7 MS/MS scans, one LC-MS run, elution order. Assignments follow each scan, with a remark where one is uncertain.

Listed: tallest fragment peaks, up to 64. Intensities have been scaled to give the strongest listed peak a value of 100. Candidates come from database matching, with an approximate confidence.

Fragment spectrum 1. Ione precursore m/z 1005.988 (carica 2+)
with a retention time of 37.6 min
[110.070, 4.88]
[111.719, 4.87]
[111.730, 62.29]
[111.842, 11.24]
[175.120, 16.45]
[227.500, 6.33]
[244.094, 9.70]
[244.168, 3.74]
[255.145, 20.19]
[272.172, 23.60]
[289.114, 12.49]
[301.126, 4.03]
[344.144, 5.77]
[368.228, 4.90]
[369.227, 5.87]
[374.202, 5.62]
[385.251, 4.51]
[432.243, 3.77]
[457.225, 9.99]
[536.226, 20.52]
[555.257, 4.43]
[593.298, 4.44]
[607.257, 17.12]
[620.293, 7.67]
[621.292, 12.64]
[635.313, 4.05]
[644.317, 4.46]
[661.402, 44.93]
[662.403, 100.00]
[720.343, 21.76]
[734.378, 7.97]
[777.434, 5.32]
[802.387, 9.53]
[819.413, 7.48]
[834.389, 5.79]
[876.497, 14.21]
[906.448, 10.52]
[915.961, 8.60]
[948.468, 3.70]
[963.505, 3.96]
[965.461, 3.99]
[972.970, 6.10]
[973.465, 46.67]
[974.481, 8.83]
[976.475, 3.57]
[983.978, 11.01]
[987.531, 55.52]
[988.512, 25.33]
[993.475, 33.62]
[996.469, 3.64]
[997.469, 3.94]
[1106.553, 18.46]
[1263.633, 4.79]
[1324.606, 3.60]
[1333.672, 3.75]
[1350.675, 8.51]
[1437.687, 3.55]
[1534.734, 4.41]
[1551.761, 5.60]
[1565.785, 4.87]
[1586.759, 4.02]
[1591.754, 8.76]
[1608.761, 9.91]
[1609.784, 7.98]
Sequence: SSGGIGGGSSRISSVLAGGSC(+57.02)R isolated at M+2 (prob. 90%)
Calculated monoisotopic mass: 2007.9756 Da; From protein: Keratin, type I cytoskeletal 14 (KRT14, F1MC11); Order taken from the database: S1-G4, I5-R11, G18-C21
Fragment ions: 175.120 y1+, 536.226 y5+, 607.257 y6+, 720.343 y7+, 819.413 y8+, 906.448 y9+, 993.475 y10+, 1106.553 y11+, 289.114 b4+, 802.387 y8-NH3+, 555.257 b8-H2O+, 996.469 prec-NH3++

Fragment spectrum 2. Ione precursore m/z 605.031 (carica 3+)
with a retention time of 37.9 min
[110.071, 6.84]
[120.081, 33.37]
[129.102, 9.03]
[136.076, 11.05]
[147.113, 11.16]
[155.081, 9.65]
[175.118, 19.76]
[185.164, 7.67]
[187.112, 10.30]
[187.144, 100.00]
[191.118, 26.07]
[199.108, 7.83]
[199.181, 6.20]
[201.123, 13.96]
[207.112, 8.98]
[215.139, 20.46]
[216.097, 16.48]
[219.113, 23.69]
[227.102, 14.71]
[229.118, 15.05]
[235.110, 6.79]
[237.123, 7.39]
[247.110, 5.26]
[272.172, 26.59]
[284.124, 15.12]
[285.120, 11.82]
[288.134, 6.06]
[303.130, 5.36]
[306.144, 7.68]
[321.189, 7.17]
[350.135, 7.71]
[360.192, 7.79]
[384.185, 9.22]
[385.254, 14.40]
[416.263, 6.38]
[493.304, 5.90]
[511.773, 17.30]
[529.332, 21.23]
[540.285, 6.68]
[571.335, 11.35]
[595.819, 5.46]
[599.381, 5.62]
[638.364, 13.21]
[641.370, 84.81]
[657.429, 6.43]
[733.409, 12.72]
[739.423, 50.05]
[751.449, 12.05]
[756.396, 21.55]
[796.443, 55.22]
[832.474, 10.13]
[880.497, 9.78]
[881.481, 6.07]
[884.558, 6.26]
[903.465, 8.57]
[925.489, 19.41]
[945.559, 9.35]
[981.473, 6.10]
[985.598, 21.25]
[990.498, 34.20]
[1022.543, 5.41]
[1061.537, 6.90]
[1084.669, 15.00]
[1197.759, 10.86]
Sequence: TISQSVLVTNLKPATIK (prob. 99%)
Calculated monoisotopic mass: 1812.0720 Da; From protein: Alpha-2-macroglobulin like 1 (A2ML1, F1MB32); Termini: one end was not made by the enzyme; Order taken from the database: T1-I2, S3-V6, N10-L11, P13-I16
Fragment ions: 147.113 y1+, 529.332 y5+, 657.429 y6+, 884.558 y8+, 985.598 y9+, 493.304 y9++, 1084.669 y10+, 1197.759 y11+, 599.381 y11++, 215.139 b2+, 129.102 y1-H2O+, 187.144 a2+, 285.120 SQS-H2O internal, 303.130 SQS internal

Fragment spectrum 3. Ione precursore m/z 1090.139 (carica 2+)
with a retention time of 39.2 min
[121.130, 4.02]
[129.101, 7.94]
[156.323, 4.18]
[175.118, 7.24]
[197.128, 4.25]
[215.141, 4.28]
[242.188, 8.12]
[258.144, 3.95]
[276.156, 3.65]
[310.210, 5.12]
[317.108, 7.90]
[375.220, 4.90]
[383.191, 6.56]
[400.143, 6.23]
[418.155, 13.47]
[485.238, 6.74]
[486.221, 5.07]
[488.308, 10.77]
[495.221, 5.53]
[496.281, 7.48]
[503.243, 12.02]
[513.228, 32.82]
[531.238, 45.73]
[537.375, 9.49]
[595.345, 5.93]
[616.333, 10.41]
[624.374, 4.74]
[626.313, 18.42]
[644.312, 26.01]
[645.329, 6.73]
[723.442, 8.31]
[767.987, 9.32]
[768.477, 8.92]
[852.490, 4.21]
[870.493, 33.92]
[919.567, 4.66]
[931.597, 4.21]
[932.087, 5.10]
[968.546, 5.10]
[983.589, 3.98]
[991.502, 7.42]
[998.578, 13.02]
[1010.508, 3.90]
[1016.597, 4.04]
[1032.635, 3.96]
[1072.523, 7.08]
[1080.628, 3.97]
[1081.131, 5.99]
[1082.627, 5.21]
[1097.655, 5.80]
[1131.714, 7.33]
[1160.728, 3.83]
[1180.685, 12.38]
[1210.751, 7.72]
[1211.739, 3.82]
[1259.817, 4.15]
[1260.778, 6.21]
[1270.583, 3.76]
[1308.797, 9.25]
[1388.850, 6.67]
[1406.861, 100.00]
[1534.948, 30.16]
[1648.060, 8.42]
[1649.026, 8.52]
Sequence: GGSDTLIKPVLVKPEGVLVEK isolated at M+1 (prob. 99%)
Calculated monoisotopic mass: 2177.2671 Da; From protein: Alpha-2-macroglobulin like 1 (A2ML1, F1MB32); Order taken from the database: S3-D4, P9-V10, P14-V17
Fragment ions: 276.156 y2+, 375.220 y3+, 488.308 y4+, 870.493 y8+, 998.578 y9+, 1097.655 y10+, 1210.751 y11+, 1406.861 y13+, 1534.948 y14+, 767.987 y14++, 1648.060 y15+, 931.597 y17++, 1032.635 y19++, 317.108 b4+, 418.155 b5+, 531.238 b6+, 968.546 b10+, 1180.685 b12+, 1308.797 b13+, 1016.597 b20++, 129.101 y1-H2O+, 258.144 y2-H2O+, 852.490 y8-H2O+, 1388.850 y13-H2O+, 400.143 b5-H2O+, 513.228 b6-H2O+, 626.313 b7-H2O+, 503.243 a6+, 1080.628 prec-H2O++, 1081.131 prec-NH3++, 197.128 PV internal, 215.141 TL internal, 242.188 IK internal, 310.210 PVL internal, 383.191 PEGV internal, 537.375 PVLVK internal, 595.345 PEGVLV internal

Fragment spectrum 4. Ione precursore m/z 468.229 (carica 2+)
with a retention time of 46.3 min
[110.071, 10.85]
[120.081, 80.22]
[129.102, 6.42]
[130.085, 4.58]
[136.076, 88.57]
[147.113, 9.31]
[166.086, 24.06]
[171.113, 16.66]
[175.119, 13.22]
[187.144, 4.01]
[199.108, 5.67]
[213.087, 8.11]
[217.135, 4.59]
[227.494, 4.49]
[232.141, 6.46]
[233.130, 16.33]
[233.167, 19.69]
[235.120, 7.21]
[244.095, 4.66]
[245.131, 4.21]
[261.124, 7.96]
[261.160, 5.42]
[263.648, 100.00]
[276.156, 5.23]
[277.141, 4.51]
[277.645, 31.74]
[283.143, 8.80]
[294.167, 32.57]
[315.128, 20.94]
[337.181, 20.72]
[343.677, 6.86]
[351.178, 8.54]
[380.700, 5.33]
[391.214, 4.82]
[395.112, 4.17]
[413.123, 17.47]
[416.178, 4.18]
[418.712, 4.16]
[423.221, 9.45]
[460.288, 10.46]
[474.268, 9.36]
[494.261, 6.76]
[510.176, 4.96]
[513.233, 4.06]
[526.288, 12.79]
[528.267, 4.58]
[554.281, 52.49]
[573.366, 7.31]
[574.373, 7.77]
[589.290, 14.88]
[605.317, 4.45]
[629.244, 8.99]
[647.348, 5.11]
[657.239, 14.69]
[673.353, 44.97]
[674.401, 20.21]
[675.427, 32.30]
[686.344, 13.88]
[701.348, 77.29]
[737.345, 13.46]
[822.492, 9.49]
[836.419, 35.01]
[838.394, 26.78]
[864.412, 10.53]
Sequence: PTNEAFEK (prob. 90%)
Calculated monoisotopic mass: 934.4396 Da; Termini: one end was not made by the enzyme; Order taken from the database: N3-E4
Fragment ions: 147.113 y1+, 276.156 y2+, 423.221 y3+, 494.261 y4+, 737.345 y6+, 838.394 y7+, 199.108 b2+, 513.233 b5+, 129.102 y1-H2O+, 130.085 y1-NH3+, 171.113 a2+, 120.081 F immonium

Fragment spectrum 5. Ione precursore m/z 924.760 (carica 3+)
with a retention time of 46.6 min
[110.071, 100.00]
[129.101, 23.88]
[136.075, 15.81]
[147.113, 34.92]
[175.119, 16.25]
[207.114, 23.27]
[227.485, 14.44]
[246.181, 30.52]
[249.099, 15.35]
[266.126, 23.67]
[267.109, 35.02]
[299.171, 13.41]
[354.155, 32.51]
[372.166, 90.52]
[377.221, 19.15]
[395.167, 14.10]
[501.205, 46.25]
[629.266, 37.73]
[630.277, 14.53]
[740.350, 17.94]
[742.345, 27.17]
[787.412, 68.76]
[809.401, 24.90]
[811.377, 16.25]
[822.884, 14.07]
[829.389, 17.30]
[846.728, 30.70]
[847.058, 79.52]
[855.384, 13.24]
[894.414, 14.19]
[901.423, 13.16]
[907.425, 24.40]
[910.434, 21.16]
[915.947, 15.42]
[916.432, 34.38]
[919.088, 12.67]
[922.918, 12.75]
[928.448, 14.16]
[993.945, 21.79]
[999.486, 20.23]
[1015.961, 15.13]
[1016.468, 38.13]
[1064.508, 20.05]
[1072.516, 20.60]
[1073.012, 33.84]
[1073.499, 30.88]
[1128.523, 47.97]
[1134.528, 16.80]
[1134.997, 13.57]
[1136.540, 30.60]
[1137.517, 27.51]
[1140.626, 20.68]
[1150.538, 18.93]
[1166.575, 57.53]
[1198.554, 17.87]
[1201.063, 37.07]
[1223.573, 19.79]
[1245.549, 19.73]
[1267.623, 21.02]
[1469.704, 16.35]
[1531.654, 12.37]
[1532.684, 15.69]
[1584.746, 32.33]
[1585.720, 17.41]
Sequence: unidentified

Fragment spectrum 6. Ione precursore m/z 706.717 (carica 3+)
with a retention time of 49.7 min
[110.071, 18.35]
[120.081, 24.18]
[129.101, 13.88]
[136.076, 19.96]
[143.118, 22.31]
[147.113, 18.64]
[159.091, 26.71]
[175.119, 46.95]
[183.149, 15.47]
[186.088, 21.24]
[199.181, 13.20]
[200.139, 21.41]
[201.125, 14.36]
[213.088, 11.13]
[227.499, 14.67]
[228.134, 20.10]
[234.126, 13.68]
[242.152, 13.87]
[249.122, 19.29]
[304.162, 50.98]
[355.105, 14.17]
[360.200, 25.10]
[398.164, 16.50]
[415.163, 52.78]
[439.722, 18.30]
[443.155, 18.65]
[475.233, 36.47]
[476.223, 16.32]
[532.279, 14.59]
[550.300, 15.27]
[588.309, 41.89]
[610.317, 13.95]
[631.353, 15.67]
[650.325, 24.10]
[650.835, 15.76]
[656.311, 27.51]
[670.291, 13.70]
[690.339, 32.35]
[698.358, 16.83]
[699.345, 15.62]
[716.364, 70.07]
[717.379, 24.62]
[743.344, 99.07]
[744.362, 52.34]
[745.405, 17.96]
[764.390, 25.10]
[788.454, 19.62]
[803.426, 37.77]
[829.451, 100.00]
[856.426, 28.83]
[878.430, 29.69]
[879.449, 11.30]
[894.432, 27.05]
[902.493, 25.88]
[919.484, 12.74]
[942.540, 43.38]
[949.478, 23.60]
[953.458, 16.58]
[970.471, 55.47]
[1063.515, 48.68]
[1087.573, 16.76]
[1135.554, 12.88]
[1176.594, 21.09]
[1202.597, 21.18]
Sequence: (+26.02)-IHTATVDNANLLLQIDNAR (prob. 55%)
Fragment ions: 175.119 y1+, 360.200 y3+, 475.233 y4+, 588.309 y5+, 716.364 y6+, 829.451 y7+, 942.540 y8+, 550.300 b5+, 764.390 b7+, 878.430 b8+, 439.722 b8++, 949.478 b9+, 1063.515 b10+, 1176.594 b11+, 698.358 y6-H2O+, 699.345 y6-NH3+, 532.279 b5-H2O+, 631.353 b6-H2O+, 110.071 H immonium

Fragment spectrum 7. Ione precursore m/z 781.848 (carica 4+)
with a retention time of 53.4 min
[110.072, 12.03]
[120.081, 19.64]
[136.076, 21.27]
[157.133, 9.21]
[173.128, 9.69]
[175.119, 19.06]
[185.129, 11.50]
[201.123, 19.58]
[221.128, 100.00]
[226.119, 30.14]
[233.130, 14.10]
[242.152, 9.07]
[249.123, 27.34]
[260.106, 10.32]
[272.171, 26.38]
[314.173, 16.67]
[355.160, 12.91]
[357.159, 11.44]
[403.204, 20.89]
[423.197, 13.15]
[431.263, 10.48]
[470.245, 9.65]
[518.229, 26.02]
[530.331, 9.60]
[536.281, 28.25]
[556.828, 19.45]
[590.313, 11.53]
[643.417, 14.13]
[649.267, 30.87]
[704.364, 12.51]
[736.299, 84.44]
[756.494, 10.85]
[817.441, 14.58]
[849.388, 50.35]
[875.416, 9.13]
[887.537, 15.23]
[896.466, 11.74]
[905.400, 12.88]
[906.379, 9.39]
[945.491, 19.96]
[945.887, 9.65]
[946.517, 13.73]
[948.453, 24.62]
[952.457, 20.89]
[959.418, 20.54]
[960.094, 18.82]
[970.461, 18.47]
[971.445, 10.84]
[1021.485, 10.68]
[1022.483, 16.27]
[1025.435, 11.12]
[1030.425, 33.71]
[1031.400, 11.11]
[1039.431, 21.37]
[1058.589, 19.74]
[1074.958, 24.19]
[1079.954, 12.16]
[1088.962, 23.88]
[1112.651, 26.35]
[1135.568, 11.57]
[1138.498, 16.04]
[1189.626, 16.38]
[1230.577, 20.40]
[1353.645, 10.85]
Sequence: TFYDAELAQMQTHISDTSVVLSMDNNR, carrying a potassium ion in place of a proton (+37.956 Da) at an undetermined site (prob. 40%)
Fragment ions: 175.119 y1+, 403.204 y3+, 518.229 y4+, 649.267 y5+, 736.299 y6+, 849.388 y7+, 948.453 y8+, 959.418 y25+++, 249.123 b2+, 1039.431 b18++, 1088.962 b19++, 1138.498 b20++, 1030.425 b18-H2O++, 1079.954 b19-H2O++, 221.128 a2+, 157.133 LA-CO internal, 173.128 IS-CO internal, 185.129 LA internal, 201.123 IS internal, 260.106 QM internal, 314.173 AEL internal, 110.072 H immonium, 120.081 F immonium, 136.076 Y immonium

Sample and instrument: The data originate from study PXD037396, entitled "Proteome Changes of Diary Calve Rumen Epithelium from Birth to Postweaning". Material from Bos taurus was analysed. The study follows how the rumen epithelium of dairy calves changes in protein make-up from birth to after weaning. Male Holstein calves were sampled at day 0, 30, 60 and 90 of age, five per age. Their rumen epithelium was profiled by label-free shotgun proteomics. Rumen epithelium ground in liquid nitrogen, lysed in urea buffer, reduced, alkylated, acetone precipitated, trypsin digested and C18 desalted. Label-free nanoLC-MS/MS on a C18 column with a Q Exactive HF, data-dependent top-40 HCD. Recorded for this sample: strain: Holstein; material: rumen epithelium. The peptides result from digestion with trypsin. Fragmentation: HCD; instrument: Q Exactive HF.